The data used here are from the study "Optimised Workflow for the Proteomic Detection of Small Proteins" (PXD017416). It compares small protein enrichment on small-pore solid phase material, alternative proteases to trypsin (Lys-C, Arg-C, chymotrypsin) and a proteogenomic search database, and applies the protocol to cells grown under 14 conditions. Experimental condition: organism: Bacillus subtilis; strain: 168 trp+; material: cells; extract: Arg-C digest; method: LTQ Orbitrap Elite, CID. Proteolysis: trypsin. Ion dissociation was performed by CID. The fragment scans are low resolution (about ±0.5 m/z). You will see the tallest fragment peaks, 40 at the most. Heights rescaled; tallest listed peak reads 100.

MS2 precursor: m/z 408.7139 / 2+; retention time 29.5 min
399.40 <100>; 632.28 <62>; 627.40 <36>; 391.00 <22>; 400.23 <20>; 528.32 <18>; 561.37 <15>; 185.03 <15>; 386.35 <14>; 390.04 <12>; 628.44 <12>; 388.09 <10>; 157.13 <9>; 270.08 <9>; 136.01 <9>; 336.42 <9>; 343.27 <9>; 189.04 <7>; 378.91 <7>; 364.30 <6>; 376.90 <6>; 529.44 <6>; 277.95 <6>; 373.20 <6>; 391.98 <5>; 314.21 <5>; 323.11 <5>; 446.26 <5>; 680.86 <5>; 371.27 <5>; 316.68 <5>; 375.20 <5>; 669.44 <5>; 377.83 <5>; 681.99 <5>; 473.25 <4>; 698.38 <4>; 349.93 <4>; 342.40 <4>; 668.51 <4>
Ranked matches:
#1 ALADAARE: confident, 99%
Formula: C33H57N11O13
Calculated monoisotopic mass: 815.4137 Da
Precursor mass error: -0.6 ppm
Share of listed intensity explained: 48%
Bond coverage: 6 of 7
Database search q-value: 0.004
Peaks accounted for:
- y3+, 375.20
- y4+, 446.26
- y5+, 561.37
- y6+, 632.28
- y6++, 316.68
- y7++, 373.20
- b2+, 185.03
- b4+, 371.27
- b7+, 669.44
- a2+, 157.13
- a4+, 343.27
- prec-H2O++, 399.40